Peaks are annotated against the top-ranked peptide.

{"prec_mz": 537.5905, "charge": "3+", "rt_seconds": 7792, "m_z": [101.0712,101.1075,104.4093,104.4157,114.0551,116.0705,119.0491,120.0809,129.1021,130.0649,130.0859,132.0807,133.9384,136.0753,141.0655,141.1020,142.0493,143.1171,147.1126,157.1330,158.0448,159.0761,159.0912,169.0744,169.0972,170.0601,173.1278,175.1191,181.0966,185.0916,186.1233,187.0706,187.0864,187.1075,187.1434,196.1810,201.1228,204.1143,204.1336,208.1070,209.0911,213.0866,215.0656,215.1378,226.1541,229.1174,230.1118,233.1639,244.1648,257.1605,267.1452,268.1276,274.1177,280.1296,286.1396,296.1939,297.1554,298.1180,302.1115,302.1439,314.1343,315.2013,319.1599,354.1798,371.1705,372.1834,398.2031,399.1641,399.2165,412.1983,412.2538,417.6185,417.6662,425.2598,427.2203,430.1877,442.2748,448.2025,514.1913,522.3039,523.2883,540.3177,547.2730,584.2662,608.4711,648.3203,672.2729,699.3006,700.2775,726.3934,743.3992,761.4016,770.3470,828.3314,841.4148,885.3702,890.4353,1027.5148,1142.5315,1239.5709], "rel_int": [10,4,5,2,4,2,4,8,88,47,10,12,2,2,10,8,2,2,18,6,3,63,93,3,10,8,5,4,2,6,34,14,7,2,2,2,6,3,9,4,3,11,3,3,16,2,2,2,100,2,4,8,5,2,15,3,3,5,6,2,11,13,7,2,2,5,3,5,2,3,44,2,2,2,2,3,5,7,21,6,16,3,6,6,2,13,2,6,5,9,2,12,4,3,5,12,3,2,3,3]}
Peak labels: 147.1126 (y1) | 244.1648 (y2) | 315.2013 (y3) | 412.2538 (y4) | 540.3177 (y5) | 726.3934 (y6) | 841.4148 (y7) | 1027.5148 (y8) | 1142.5315 (y9) | 1239.5709 (y10) | 187.0706 (b2) | 372.1834 (b4) | 584.2662 (b6) | 770.3470 (b7) | 885.3702 (b8) | 129.1021 (y1-H2O) | 130.0859 (y1-NH3) | 226.1541 (y2-H2O) | 523.2883 (y5-NH3) | 354.1798 (b4-H2O) | 159.0761 (a2) | 141.1020 (PA-CO internal) | 169.0972 (PA internal) | 185.0916 (PD-CO internal) | 186.1233 (GK internal) | 213.0866 (PD internal) | 257.1605 (AGK internal) | 274.1177 (DW-CO internal) | 297.1554 (QPA internal) | 302.1115 (DW internal) | 398.2031 (GKPD internal) | 399.1641 (PDW internal) | 412.1983 (WQP internal) | 514.1913 (PDWD internal) | 828.3314 (PDWDWQ internal) | 101.0712 (immonium Q) | 101.1075 (immonium K) | 159.0912 (immonium W)
Peptide: DAGKPDWDWQPAPK
Match probability: 0.99
Modified residues: none
Monoisotopic mass: 1609.7525 Da
Precursor error: -1.8 ppm
Matched intensity: 67%
Backbone bonds with an ion: 11 of 13
Precursor neutral mass: 1609.750 Da
Order not shown by the fragments: D1-A2, G3-K4

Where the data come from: The material is from Bordetella bronchiseptica. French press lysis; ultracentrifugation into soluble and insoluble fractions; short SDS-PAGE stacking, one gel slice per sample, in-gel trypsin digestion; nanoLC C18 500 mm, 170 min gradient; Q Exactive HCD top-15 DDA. The digestion used trypsin. The peptides were measured on Q Exactive.